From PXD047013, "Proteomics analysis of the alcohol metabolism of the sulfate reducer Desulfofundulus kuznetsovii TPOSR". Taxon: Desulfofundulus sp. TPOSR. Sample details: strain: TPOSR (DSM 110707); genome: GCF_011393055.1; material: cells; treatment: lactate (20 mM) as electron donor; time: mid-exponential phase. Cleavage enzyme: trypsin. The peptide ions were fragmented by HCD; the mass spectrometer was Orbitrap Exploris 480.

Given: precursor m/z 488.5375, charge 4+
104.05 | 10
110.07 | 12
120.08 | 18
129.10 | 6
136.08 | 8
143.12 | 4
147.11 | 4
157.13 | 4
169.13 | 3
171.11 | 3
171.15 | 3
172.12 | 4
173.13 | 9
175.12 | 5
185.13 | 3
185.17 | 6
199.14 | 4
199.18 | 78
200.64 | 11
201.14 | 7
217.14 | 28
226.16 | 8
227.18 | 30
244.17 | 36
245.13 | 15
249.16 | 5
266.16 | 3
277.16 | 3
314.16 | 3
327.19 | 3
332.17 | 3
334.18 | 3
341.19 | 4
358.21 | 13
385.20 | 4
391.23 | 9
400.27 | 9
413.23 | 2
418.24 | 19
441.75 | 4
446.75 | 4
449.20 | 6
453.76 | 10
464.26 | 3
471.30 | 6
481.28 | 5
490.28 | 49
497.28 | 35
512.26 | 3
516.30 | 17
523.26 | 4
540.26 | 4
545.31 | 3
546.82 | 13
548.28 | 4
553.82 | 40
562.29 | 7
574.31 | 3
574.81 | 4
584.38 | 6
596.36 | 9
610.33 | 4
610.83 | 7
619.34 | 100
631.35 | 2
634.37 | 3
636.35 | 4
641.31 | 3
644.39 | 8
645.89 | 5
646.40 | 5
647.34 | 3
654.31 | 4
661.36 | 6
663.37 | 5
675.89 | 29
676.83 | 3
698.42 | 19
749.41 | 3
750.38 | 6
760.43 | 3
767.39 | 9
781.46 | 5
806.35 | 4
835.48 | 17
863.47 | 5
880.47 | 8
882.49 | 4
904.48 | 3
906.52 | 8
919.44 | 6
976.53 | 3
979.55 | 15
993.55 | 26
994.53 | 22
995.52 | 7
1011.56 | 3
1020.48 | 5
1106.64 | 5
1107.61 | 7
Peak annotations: 104.05 is immonium M; 110.07 is immonium H; 136.08 is immonium Y; 175.12 is y1+; 249.16 is a2+; 277.16 is b2+; 327.19 is y8+++; 334.18 is b3+; 391.23 is y6++; 441.75 is y7++; 449.20 is int YGLD; 464.26 is int PTHK; 481.28 is y8-H2O++; 490.28 is y8++; 516.30 is y4+; 546.82 is y9++; 562.29 is b5+; 596.36 is y10++; 644.39 is y5+; 645.89 is y11++; 646.40 is y11++ isotope; 661.36 is b6+; 760.43 is b7+; 781.46 is y6+; 882.49 is y7+; 979.55 is y8+
Interpretation: IYGLDVVVIPTHKPMIR
Est. probability: 99%
Alternative assignments: none found
Molecular formula: C91H151N23O22S | Theoretical neutral mass: 1950.1125 Da | Precursor mass error: +4.3 ppm | Intensity explained: 22% | Cleavages seen: 12 of 16 | Protein match: Protein translocase subunit SecA (secA, A0A1M6BYY3) | Observed mass: 1950.121 Da | Order taken from the database: I1-Y2, L4-D5, P14-I16
Another precursor seems to contribute: LLMLSAHNILNPK, 3+, precursor 488.62. Ions: 147.11 is y1+; 227.18 is b2+; 244.17 is y2+; 358.21 is y3+; 471.30 is y4+; 584.38 is y5+; 698.42 is y6+; 835.48 is y7+; 880.47 is b8+; 906.52 is y8+; 993.55 is b9+; 1106.64 is b10+